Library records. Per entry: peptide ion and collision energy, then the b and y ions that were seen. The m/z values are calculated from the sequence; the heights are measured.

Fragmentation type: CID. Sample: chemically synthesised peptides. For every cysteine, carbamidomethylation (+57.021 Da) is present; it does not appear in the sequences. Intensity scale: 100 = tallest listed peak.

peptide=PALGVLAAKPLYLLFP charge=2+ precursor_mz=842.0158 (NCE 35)
263.139 3.0% "y2+"
438.271 6.0% "b5+"
551.355 10.0% "b6+"
622.392 11.0% "b7+"
623.384 2.0% "y11++"
654.408 7.0% "b13++"
693.429 33.0% "b8+"
710.950 25.0% "b14++"
757.971 2.0% "y14++"
765.455 1.0% "y6+"
784.484 100.0% "b15++"
821.524 6.0% "b9+"
862.507 2.0% "y7+"
918.577 4.0% "b10+"
990.602 3.0% "y8+"
1031.661 3.0% "b11+"
1061.639 2.0% "y9+"
1132.677 2.0% "y10+"
1194.724 4.0% "b12+"
1245.760 2.0% "y11+"
1307.809 4.0% "b13+"
1420.893 14.0% "b14+"

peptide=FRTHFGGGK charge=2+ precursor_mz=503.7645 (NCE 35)
147.113 6.8% "y1+"
204.134 9.1% "y2+"
261.156 18.2% "y3+"
271.645 2.3% "b4++"
301.656 4.5% "y6++"
304.177 22.7% "b2+"
318.177 45.5% "y4+"
345.180 12.5% "b5++"
352.180 4.5% "y7++"
373.690 11.4% "b6++"
402.201 15.9% "b7++"
405.224 29.5% "b3+"
430.712 45.5% "b8++"
465.246 100.0% "y5+"
542.283 80.7% "b4+"
602.305 25.0% "y6+"
689.352 60.2% "b5+"
703.352 40.9% "y7+"
746.373 34.1% "b6+"
803.395 26.1% "b7+"
859.453 5.7% "y8+"
860.416 55.7% "b8+"

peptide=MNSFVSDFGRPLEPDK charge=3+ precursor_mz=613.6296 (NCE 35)
246.091 9.0% "b2+"
333.123 3.0% "b3+"
359.193 3.0% "y3+"
456.251 1.0% "y8++"
480.191 1.0% "b4+"
529.785 7.0% "y9++"
571.258 2.0% "b10++"
579.260 2.0% "b5+"
587.299 2.0% "y10++"
630.815 20.0% "y11++"
680.349 48.0% "y12++"
698.372 3.0% "y6+"
740.848 2.0% "b13++"
753.883 36.0% "y13++"
781.319 1.0% "b7+"
789.375 6.0% "b14++"
797.399 100.0% "y14++"
846.888 6.0% "b15++"
854.473 41.0% "y7+"

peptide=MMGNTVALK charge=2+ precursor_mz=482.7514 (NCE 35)
147.113 1.0% "y1+"
260.197 2.0% "y2+"
263.088 18.0% "b2+"
320.110 2.0% "b3+"
331.234 3.0% "y3+"
417.231 4.0% "y8++"
430.302 2.0% "y4+"
434.153 2.0% "b4+"
531.350 3.0% "y5+"
535.200 1.0% "b5+"
645.393 3.0% "y6+"
702.414 100.0% "y7+"
818.390 2.0% "b8+"
833.455 26.0% "y8+"

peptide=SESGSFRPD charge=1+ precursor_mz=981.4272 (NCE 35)
361.135 2.0% "b4+"
448.167 3.0% "b5+"
534.267 3.0% "y4+"
595.236 2.0% "b6+"
621.299 4.0% "y5+"
678.321 6.0% "y6+"
751.337 62.0% "b7+"
765.353 100.0% "y7+"
848.390 15.0% "b8+"
894.395 2.0% "y8+"

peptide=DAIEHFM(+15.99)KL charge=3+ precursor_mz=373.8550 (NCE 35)
132.102 8.0% "y1+"
187.071 16.0% "b2+"
260.197 6.0% "y2+"
300.155 6.0% "b3+"
346.183 11.0% "y5++"
357.166 4.0% "b6++"
410.705 57.0% "y6++"
429.198 2.0% "b4+"
467.247 100.0% "y7++"
494.731 12.0% "b8++"
502.765 6.0% "y8++"
554.301 1.0% "y4+"

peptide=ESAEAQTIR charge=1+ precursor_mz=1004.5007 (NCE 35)
288.203 3.0% "y2+"
389.251 4.0% "y3+"
488.199 2.0% "b5+"
517.309 6.0% "y4+"
588.346 100.0% "y5+"
616.257 3.0% "b6+"
717.389 6.0% "y6+"
788.426 6.0% "y7+"
830.389 1.0% "b8+"
875.458 84.0% "y8+"